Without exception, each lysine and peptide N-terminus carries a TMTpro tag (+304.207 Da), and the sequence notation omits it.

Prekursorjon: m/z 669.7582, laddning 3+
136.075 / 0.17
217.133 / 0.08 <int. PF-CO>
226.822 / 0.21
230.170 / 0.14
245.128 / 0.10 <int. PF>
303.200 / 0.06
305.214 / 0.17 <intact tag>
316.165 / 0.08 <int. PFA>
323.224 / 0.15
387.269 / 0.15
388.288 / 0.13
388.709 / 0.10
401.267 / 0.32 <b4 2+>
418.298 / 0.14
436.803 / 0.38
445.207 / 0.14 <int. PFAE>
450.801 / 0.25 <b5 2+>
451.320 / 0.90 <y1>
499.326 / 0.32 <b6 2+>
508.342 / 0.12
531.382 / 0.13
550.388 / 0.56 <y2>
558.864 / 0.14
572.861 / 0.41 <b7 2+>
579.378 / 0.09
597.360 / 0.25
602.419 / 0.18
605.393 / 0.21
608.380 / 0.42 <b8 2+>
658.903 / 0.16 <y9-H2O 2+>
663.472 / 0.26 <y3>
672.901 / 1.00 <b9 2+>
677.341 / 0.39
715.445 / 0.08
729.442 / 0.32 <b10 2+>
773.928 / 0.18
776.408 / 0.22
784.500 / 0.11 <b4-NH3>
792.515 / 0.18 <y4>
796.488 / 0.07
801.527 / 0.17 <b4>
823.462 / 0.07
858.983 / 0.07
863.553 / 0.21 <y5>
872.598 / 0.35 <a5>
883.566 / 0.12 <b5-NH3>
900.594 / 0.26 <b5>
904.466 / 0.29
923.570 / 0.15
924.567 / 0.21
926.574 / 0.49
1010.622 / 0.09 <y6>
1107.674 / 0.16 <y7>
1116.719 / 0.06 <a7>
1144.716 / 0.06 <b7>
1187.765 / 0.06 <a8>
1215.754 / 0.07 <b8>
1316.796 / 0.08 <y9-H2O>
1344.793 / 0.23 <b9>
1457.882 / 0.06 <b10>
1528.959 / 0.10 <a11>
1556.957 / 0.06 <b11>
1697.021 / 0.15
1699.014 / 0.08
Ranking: {"RIVQVPFAELVK": "very high"}
Monoisotopic mass: 2006.2538 Da | Error: -0.5 ppm | Explained intensity: 60% | Cleavages seen: 8 of 11 | Residues whose order the peaks leave open: R1-Q4

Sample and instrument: Protease: trypsin. Acquisition instrument: Orbitrap Fusion Lumos.